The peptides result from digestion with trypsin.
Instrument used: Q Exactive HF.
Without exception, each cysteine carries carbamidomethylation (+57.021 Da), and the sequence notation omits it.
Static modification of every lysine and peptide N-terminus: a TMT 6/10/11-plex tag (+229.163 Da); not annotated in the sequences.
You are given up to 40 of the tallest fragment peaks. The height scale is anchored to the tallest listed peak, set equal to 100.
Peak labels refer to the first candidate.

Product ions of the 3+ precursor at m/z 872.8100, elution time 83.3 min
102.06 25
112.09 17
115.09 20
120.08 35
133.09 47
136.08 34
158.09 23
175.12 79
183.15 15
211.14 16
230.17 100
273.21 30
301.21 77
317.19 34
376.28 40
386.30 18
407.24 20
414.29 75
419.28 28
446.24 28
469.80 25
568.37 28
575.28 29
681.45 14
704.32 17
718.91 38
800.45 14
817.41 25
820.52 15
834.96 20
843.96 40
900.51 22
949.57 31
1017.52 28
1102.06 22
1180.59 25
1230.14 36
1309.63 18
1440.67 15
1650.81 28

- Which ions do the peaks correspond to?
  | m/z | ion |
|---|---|
| 230.17 | intact tag |
| 175.12 | y(1) |
| 301.21 | b(1) |
| 414.29 | b(2) |
| 843.96 | b(13)^2 |
| 718.91 | b(11)^2 |
| 136.08 | immonium Y |
| 317.19 | y(3) |
| 949.57 | b(7)-17 |
| 273.21 | a(1) |
| 575.28 | y(5) |
| 446.24 | y(4) |
| 1017.52 | y(9) |
| 568.37 | b(4) |
| 1650.81 | y(14) |
| 419.28 | b(6)^2 |
| 817.41 | y(7) |
| 102.06 | immonium E |
| 1180.59 | y(10) |
| 158.09 | y(1)-17 |
| 900.51 | b(14)^2 |
| 1102.06 | y(19)^2 |
| 834.96 | b(13)-18^2 |
| 386.30 | a(2) |
| 1309.63 | y(11) |
| 704.32 | y(6) |
| 112.09 | immonium R-17 |
| 211.14 | internal LP |
| 1440.67 | y(12) |
| 183.15 | internal LP-28 |
| 820.52 | b(6)-17 |
| 800.45 | b(12)^2 |
| 681.45 | b(5) |

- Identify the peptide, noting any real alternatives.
  ALPGLREPLMEYSLLEEEAAR, probability 0.90